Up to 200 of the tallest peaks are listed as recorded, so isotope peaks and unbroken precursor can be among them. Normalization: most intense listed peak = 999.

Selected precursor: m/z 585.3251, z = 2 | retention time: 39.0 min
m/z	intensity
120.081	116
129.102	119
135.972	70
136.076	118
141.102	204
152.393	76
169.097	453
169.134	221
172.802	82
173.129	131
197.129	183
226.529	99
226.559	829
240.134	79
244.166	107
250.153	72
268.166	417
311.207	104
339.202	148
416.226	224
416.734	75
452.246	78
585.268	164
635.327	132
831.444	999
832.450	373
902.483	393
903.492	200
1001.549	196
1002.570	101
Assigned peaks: {"635.327": "y5", "831.444": "y7 +PV", "416.226": "y7++", "902.483": "y8 +A", "1001.549": "y9 +V", "169.097": "b2 +AP", "268.166": "b3 +V", "339.202": "b4 +A", "250.153": "b3-H2O", "141.102": "a2", "311.207": "a4", "169.134": "internal-PV-CO", "197.129": "internal-PV", "120.081": "immonium F", "832.450": "y7 isotope", "903.492": "y8 isotope"}
Potential peptides: {"APVAPVANFQR": "85%"}
PTMs: none
Calculated mass: 1168.6353 Da
Precursor mass error: +0.3 ppm
Explained intensity: 68%
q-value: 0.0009
Observed mass: 1168.636 Da
Order not shown by the fragments: A1-P2, P5-V6, A7-R11

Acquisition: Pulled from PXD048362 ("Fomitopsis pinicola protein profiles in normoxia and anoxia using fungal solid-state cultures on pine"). Species of origin: Fomitopsis pinicola. For digestion, trypsin was used. The experiment used Orbitrap Exploris 480 as its mass spectrometer.